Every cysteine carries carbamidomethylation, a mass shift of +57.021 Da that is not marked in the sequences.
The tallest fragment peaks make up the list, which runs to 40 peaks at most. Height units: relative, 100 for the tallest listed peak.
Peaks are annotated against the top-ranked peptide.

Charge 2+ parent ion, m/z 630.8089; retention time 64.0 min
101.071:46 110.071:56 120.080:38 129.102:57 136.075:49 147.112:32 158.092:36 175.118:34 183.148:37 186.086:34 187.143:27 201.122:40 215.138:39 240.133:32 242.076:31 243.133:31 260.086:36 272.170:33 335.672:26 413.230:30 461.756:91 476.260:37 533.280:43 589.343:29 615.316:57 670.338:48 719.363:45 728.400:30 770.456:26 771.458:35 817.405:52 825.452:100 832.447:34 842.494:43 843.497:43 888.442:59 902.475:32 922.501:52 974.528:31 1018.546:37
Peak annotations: 175.118 [y1+ +R] | 272.170 [y2+ +P] | 533.280 [y4+ +FN] | 670.338 [y5+ +H] | 335.672 [y5++] | 817.405 [y6+ +F] | 888.442 [y7+ +A] | 260.086 [b3+ +GSD] | 158.092 [y1-NH3+] | 242.076 [b3-H2O+] | 110.071 [imm. H] | 120.080 [imm. F]
First choice: GSDIAFHFNPR [very strong, 99%]
Modified residues: none
Mass error: -1.2 ppm
Intensity explained: 29%
Cleavages seen: 7 of 10
Precursor neutral mass: 1259.603 Da

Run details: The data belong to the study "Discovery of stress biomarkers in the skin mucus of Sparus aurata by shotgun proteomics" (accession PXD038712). The analysed material came from Sparus aurata. Sample details: material: skin mucus; treatment: hypoxia. Proteins were digested with trypsin. Tandem mass spectra were obtained on Q Exactive.